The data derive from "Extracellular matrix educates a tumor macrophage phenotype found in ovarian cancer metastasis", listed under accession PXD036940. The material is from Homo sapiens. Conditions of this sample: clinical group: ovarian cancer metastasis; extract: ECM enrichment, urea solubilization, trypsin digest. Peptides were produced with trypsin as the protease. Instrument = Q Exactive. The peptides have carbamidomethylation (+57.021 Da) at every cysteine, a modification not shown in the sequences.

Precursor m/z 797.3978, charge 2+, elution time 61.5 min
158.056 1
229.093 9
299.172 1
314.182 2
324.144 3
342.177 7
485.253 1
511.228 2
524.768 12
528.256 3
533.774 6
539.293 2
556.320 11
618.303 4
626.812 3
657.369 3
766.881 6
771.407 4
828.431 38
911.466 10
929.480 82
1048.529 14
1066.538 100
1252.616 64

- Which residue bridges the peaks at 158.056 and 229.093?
  The difference is 71.037, which corresponds to alanine (A), residue mass 71.037.

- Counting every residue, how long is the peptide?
  14 residues in total.

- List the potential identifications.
  (carb)-NALWHTGNTPGQVR
Posterior probability: 85%

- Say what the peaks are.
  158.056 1 b1
229.093 9 b2
299.172 1 none
314.182 2 a3
324.144 3 WH internal
342.177 7 b3
485.253 1 none
511.228 2 b4-NH3
524.768 12 y10-H2O^2
528.256 3 b4
533.774 6 y10^2
539.293 2 y5-NH3
556.320 11 y5
618.303 4 y11-NH3^2
626.812 3 y11^2
657.369 3 y6
766.881 6 none
771.407 4 y7
828.431 38 y8
911.466 10 y9-H2O
929.480 82 y9
1048.529 14 y10-H2O
1066.538 100 y10
1252.616 64 y11

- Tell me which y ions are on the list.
  y5, y6, y7, y8, y9, y10 and y11.

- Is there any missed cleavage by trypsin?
  No missed cleavages.

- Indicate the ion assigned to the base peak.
  The identity of the m/z 1066.538 peak is y10: the last 10 residues (HTGNTPGQVR), charge 1+.